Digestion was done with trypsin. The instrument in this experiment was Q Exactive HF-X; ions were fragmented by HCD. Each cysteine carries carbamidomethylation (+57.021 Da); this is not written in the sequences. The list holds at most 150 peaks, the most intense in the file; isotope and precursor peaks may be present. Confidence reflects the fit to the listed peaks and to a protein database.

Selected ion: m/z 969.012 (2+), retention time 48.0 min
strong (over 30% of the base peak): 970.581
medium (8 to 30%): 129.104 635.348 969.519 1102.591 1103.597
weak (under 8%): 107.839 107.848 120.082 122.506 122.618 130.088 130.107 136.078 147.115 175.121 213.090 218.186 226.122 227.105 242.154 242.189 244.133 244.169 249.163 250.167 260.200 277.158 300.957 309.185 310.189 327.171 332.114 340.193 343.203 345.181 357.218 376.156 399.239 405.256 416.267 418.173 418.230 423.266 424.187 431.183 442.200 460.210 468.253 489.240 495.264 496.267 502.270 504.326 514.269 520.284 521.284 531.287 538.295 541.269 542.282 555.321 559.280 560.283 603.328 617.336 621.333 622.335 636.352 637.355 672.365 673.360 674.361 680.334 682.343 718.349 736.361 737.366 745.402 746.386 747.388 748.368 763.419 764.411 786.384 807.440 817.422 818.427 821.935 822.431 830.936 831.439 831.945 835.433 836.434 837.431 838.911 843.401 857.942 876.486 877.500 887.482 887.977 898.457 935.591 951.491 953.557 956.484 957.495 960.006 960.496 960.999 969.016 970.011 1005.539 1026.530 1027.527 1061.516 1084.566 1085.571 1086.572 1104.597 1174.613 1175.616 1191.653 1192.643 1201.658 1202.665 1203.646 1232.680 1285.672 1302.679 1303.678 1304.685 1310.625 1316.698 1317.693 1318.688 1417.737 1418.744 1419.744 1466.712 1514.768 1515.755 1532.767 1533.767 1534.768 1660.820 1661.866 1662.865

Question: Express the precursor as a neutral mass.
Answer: 1936.009 Da, which is the difference m/z − 1.00728 multiplied by 2.

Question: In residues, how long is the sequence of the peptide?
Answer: 16 residues long.

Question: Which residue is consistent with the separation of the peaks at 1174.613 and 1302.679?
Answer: The spacing comes out at 128.066. That corresponds to glutamine (Q), residue mass 128.059.

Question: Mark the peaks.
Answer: 129.104 y1-H2O+; 130.088 y1-NH3+; 130.107 y1-H2O+ 13C; 136.078 Imm-Y; 147.115 y1+; 213.090 PD internal; 226.122 QP internal; 227.105 PE internal; 242.154 LQ internal; 242.189 y2-H2O+; 244.133 KD internal; 249.163 a2+; 250.167 a2+ 13C; 260.200 y2+; 277.158 b2+; 327.171 KDT-H2O internal; 332.114 DTD internal; 340.193 PEL internal; 345.181 KDT internal; 357.218 LKD internal; 376.156 PDY internal; 405.256 b3+; 423.266 y3+; 431.183 DTDV internal; 460.210 KDTD internal; 468.253 PELQ internal; 489.240 PDYL internal; 502.270 b4-H2O+; 520.284 b4+; 521.284 b4+ 13C; 538.295 y4+; 617.336 y5-H2O+; 621.333 b5+; 622.335 b5+ 13C; 635.348 y5+; 636.352 y5+ 13C; 637.355 y5+ 13C2; 680.334 PELQPD internal; 718.349 b6-H2O+; 736.361 b6+; 737.366 b6+ 13C; 745.402 y6-H2O+; 746.386 y6-NH3+; 747.388 y6-NH3+ 13C; 807.440 a7+; 817.422 b7-H2O+; 818.427 b7-H2O+ 13C; 821.935 y14-H2O++; 822.431 y14-H2O++ 13C; 830.936 y14++; 831.439 y14++ 13C; 831.945 y14++ 13C2; 835.433 b7+; 836.434 b7+ 13C; 837.431 b7+ 13C2; 876.486 y7+; 887.482 y15++; 887.977 y15++ 13C; 960.006 p-H2O++; 960.496 p-NH3++; 960.999 p-NH3++ 13C; 969.016 p++; 969.519 p++ 13C; 1005.539 y8+; 1102.591 y9+; 1103.597 y9+ 13C; 1104.597 y9+ 13C2; 1174.613 b10+; 1175.616 b10+ 13C; 1201.658 y10+; 1202.665 y10+ 13C; 1302.679 b11+; 1303.678 b11+ 13C; 1304.685 b11+ 13C2; 1316.698 y11+; 1317.693 y11+ 13C; 1318.688 y11+ 13C2; 1417.737 y12+; 1418.744 y12+ 13C; 1419.744 y12+ 13C2; 1514.768 b13+; 1532.767 y13+; 1533.767 y13+ 13C; 1534.768 y13+ 13C2

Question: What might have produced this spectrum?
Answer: {"YLKDTDVPELQPDYLK": "confident"}

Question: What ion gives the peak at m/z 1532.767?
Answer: m/z 1532.767 corresponds to y13+, i.e. the last 13 residues (DTDVPELQPDYLK), charge 1+.

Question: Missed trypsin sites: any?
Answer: The enzyme failed to cut after K3, giving a count of 1.

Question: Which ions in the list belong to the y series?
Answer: y1, y2, y3, y4, y5, y7, y8, y9, y10, y11, y12, y13, y14 and y15.